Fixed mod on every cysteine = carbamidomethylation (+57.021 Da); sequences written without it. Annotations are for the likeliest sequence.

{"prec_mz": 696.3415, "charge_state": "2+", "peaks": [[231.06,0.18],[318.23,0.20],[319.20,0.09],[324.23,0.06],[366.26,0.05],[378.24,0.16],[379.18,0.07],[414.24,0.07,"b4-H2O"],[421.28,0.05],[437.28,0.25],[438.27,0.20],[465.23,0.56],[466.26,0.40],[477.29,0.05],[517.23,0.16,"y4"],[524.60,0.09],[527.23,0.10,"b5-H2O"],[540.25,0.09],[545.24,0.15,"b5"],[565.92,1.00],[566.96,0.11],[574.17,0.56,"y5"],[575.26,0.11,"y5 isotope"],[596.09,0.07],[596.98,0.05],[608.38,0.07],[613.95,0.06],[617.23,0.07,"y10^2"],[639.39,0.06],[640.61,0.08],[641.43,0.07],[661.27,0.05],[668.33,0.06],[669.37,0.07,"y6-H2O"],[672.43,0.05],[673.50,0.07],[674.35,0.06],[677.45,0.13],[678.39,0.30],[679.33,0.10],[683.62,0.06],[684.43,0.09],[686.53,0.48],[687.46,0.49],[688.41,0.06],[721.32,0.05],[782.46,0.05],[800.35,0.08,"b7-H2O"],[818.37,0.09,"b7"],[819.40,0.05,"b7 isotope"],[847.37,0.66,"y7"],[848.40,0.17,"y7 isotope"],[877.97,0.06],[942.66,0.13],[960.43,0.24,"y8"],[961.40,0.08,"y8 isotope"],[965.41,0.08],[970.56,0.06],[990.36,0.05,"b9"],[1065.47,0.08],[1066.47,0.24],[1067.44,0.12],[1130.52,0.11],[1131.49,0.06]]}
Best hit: TGSWICIGDINR (confidence 0.99)
Modifications: only the fixed ones | Monoisotopic mass: 1390.6663 Da | Error: +1.5 ppm | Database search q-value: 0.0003

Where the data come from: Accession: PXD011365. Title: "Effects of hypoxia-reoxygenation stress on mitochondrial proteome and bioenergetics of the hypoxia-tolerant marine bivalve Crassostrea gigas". Species: Magallana gigas. Conditions of this sample: material: gill mitochondria; extract: phosphoprotein-enriched mitochondrial proteins. The protease here was trypsin. Fragment masses are of low resolution, good to about 0.5 m/z.